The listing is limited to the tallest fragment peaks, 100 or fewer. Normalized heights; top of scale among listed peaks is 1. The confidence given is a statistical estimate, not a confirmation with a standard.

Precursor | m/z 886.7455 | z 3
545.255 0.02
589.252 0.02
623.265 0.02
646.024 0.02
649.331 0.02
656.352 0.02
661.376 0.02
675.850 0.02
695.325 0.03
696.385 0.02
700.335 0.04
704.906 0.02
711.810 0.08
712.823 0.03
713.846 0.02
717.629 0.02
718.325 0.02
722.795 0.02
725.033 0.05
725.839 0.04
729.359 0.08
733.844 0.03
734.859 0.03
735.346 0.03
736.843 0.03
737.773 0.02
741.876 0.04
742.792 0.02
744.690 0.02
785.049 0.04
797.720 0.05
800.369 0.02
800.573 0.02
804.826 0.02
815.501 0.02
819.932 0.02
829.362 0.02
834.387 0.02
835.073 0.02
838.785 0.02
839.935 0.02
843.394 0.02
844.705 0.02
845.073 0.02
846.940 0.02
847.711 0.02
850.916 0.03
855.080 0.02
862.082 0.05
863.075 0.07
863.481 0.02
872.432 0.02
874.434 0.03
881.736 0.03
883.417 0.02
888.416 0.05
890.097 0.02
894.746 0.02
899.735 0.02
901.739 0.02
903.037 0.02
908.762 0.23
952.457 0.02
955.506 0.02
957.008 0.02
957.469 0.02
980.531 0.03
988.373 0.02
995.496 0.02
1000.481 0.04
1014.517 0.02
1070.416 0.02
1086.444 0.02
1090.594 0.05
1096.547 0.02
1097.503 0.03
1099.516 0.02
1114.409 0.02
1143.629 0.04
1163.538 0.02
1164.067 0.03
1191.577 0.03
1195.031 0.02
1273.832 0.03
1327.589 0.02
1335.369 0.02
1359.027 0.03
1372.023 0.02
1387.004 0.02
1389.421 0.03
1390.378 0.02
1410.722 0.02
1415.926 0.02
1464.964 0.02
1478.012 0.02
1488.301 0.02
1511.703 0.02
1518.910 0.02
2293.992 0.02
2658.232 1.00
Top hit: INKDELDFNELLQNGEYMESEK
Certainty: low
Labelled peaks: b9++ (545.255); y5 (623.265); b15++ (872.432); b8-H2O (957.469); y9 (1086.444); y11 (1327.589); precursor (2658.232)

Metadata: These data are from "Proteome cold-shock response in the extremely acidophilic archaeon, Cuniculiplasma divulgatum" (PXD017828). This one is from Cuniculiplasma divulgatum. The enzyme used for digestion was trypsin.